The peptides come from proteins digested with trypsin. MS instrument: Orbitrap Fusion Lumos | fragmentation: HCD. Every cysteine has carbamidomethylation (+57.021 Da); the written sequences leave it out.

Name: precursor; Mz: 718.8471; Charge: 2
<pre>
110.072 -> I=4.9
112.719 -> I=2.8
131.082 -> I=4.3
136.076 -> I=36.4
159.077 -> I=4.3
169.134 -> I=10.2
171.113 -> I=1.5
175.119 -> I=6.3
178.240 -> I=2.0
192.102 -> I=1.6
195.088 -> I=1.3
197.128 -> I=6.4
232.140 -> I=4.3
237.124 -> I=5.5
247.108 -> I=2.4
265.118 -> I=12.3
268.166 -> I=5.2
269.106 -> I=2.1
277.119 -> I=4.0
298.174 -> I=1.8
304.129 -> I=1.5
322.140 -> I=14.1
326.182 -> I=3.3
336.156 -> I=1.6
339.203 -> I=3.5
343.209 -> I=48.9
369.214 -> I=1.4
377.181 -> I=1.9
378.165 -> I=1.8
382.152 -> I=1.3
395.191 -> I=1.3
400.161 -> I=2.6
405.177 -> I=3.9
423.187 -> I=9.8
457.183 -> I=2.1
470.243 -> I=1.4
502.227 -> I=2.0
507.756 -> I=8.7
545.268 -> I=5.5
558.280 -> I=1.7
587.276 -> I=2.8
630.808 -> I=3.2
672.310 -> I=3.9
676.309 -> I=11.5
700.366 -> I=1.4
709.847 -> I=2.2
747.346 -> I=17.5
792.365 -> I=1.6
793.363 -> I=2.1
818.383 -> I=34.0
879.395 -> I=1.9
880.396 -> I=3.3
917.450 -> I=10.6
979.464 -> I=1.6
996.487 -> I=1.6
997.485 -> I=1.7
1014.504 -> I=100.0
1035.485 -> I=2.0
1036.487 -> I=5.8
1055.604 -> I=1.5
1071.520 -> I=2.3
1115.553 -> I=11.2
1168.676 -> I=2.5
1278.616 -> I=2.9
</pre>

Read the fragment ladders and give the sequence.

At charge 2+, a precursor m/z of 718.8471 gives a neutral mass of 1435.680 Da.

The y ladder begins at 19.018 (water plus a proton) and is read from the C-terminus:
y1 175.119: +156.101 = R
y3 343.209: +168.090 = a gap that may be A + P (this step gives no order)
y5 545.268: +202.059 = a gap that may be A + M, or D + S (this step gives no order)
y6 676.309: +131.041 = M
y7 747.346: +71.037 = A
y8 818.383: +71.037 = A
y9 917.450: +99.067 = V
y10 1014.504: +97.054 = P
y11 1115.553: +101.049 = T
y12 1278.616: +163.063 = Y
Spacing between the final y ion and MH+: 158.07 = a gap that may be A + S, or G + T (this step gives no order)

The b series is read from the N-terminus and starts from a proton (1.007):
b2 159.077: +158.070 = a gap that may be A + S, or G + T (this step gives no order)
b3 322.140: +163.063 = Y
b4 423.187: +101.047 = T
b 979.464: +556.277 = a gap of unknown composition

Joining the ladders at b 979.464 and y 545.268: 87.04 = S
Joining the ladders at b 979.464 and y 343.209: 115.02 = D

Partial sequence: [158.070]YTPVAAMSD[168.090]R.

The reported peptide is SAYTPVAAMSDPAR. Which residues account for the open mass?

The gap of 158.070 is SA, calculated 158.069.
The gap of 168.090 is PA, calculated 168.090.
The whole peptide comes to 1435.677 Da, against 1435.680 measured.

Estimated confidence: confident, 99%
Fragment ions: a2 at 131.082; imm Y at 136.076; b2 at 159.077; int(PV-CO) at 169.134; int(VA) at 171.113; y1 at 175.119; int(PV) at 197.128; int(YT-CO) at 237.124; int(YT-H2O) at 247.108; int(YT) at 265.118; int(PVA) at 268.166; int(TPV) at 298.174; b3-H2O at 304.129; b3 at 322.140; y3-NH3 at 326.182; int(AYT) at 336.156; int(PVAA) at 339.203; y3 at 343.209; int(TPVA) at 369.214; a4 at 395.191; b4-H2O at 405.177; b4 at 423.187; int(PVAAM) at 470.243; b5-H2O at 502.227; y10²⁺ at 507.756; y5 at 545.268; y11²⁺ at 558.280; y12-H2O²⁺ at 630.808; y6 at 676.309; p-H2O²⁺ at 709.847; y7 at 747.346; y8 at 818.383; y9 at 917.450; b10 at 979.464; y10-H2O at 996.487; y10-NH3 at 997.485; y10 at 1014.504; y11 at 1115.553; y12 at 1278.616